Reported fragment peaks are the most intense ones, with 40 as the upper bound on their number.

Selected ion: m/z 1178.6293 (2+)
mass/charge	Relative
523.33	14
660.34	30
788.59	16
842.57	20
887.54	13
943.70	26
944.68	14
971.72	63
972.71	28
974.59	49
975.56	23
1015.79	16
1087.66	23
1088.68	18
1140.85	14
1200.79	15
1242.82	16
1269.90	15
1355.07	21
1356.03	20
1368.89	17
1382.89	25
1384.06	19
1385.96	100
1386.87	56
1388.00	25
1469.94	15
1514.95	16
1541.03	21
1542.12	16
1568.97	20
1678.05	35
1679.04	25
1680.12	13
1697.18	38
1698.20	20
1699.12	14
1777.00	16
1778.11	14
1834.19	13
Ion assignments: y4 523.33; y5 660.34; y6 788.59; b8 842.57; y7 887.54; a9 943.70; b9 971.72; b9 isotope 972.71; y8 974.59; y8 isotope 975.56; y18++ 1015.79; y9 1087.66; y9 isotope 1088.68; y10 1200.79; b12 1269.90; y12-NH3 1368.89; b13 1382.89; b13 isotope 1384.06; y12 1385.96; y12 isotope 1386.87; b14 1469.94; y13 1514.95; a15 1541.03; b15 1568.97; y14 1678.05; b16 1697.18; b16 isotope 1698.20; y15 1777.00; y15 isotope 1778.11; b17 1834.19
Peptide: GLRPGVVYEGQLISVQHYGQR (confident, 99%)
Elemental formula: C105H166N32O30
Explained intensity: 82%
Backbone bonds with an ion: 12 of 20
Order taken from the database: G1-R3, P4-V6, G10-Q11, Y18-R21

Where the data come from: In terms of species, the sample is from Ovis aries. Conditions of this sample: strain: Ile-de-France; material: granulosa cells from preovulatory follicles; fraction: gel band 1. The enzyme used for digestion was trypsin. MS instrument: LTQ Orbitrap Velos. Fragment masses are of low resolution, good to about 0.5 m/z.